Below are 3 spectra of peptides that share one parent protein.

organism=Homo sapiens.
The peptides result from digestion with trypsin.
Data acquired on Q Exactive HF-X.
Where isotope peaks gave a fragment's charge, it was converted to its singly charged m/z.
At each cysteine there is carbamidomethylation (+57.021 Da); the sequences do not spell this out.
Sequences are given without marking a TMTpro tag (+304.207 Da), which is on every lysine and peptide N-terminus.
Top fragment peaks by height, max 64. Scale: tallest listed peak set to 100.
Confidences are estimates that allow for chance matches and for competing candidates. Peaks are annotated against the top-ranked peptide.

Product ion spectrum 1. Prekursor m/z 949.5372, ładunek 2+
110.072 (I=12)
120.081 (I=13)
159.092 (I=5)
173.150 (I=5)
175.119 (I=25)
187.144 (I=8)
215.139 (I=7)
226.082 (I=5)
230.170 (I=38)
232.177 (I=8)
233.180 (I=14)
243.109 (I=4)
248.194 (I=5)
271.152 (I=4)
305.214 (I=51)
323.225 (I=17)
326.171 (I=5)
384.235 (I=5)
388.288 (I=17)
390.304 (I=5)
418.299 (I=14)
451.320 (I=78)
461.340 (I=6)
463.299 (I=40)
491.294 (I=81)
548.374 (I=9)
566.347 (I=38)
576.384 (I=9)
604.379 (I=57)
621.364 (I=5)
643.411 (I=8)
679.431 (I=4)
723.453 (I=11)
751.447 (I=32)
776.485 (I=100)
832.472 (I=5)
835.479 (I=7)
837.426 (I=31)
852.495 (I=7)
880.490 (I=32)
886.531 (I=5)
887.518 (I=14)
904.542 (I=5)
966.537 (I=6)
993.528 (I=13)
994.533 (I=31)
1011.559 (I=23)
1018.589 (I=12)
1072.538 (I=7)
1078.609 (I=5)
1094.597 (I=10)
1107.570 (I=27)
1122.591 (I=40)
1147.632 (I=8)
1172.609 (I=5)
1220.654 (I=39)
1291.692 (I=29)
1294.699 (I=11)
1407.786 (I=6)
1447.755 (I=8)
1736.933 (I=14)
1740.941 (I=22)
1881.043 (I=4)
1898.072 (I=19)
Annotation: {"451.320": "y1", "566.347": "y2", "679.431": "y3", "776.485": "y4", "904.542": "y5", "1018.589": "y6", "1147.632": "y7", "1294.699": "y8", "1407.786": "y9", "491.294": "b1", "604.379": "b2", "751.447": "b3", "880.490": "b4", "994.533": "b5", "1122.591": "b6", "1447.755": "b9", "886.531": "y5-H2O", "887.518": "y5-NH3", "463.299": "a1", "576.384": "a2", "723.453": "a3", "852.495": "a4", "966.537": "a5", "1094.597": "a6", "1898.072": "precursor", "243.109": "int. NQ", "326.171": "int. PID", "120.081": "F immonium", "159.092": "W immonium", "305.214": "cleaved tag"}
Possible sequences:
1) WLFENQPIDK, probability 99%

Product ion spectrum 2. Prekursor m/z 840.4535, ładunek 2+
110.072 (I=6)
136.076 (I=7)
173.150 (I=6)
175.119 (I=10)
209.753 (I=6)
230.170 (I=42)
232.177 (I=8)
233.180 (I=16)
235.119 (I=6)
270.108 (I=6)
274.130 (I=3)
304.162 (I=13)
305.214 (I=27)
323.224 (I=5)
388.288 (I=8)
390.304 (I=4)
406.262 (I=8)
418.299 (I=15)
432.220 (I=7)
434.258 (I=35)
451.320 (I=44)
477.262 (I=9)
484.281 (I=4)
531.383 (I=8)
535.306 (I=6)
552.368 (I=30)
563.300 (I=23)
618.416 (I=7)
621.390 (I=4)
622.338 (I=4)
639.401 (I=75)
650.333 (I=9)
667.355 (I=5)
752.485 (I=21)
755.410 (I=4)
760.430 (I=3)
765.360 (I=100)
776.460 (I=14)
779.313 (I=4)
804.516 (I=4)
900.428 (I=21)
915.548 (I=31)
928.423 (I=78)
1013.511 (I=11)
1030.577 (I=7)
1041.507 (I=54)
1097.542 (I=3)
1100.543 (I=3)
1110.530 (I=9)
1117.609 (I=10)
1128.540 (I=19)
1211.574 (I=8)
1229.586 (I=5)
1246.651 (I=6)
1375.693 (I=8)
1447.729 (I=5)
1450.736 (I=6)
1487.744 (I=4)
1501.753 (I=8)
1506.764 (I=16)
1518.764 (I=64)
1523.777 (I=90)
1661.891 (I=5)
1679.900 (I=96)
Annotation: {"451.320": "y1", "552.368": "y2", "639.401": "y3", "752.485": "y4", "915.548": "y5", "1030.577": "y6", "1117.609": "y7", "1246.651": "y8", "434.258": "b1", "563.300": "b2", "650.333": "b3", "765.360": "b4", "928.423": "b5", "1041.507": "b6", "1128.540": "b7", "1229.586": "b8", "621.390": "y3-H2O", "1110.530": "b7-H2O", "1211.574": "b8-H2O", "406.262": "a1", "535.306": "a2", "622.338": "a3", "900.428": "a5", "1013.511": "a6", "1100.543": "a7", "1679.900": "precursor", "136.076": "Y immonium", "305.214": "cleaved tag"}
Possible sequences:
1) EESDYISTK, probability 99%

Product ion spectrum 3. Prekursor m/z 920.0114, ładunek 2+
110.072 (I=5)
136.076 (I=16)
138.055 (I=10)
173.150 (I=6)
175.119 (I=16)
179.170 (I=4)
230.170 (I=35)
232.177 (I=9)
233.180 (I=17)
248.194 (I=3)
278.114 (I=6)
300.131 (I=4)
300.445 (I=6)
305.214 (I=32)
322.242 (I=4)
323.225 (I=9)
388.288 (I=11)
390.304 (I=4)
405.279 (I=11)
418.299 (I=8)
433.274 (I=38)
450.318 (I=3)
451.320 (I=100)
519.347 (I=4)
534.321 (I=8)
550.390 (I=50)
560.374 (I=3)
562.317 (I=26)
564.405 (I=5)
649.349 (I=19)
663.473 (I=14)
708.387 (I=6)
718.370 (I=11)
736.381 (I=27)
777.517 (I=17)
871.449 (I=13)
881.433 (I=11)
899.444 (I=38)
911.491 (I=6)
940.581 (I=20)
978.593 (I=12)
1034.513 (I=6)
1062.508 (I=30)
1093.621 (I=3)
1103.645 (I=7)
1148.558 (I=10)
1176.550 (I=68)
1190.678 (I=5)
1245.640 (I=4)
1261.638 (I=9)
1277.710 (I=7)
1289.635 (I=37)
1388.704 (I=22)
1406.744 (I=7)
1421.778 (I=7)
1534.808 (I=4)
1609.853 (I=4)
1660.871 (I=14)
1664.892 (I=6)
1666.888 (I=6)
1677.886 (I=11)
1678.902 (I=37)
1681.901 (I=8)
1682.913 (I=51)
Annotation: {"451.320": "y1", "550.390": "y2", "663.473": "y3", "777.517": "y4", "940.581": "y5", "1103.645": "y6", "1190.678": "y7", "1277.710": "y8", "1406.744": "y9", "433.274": "b1", "562.317": "b2", "649.349": "b3", "736.381": "b4", "899.444": "b5", "1062.508": "b6", "1176.550": "b7", "1289.635": "b8", "1388.704": "b9", "718.370": "b4-H2O", "881.433": "b5-H2O", "405.279": "a1", "534.321": "a2", "708.387": "a4", "871.449": "a5", "1034.513": "a6", "1148.558": "a7", "1261.638": "a8", "911.491": "precursor-NH3++", "278.114": "int. YN", "136.076": "Y immonium", "305.214": "cleaved tag"}
Possible sequences:
1) QESSYYNIVK, probability 99%

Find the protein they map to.
Xin actin-binding repeat-containing protein 2 (XIRP2, A4UGR9).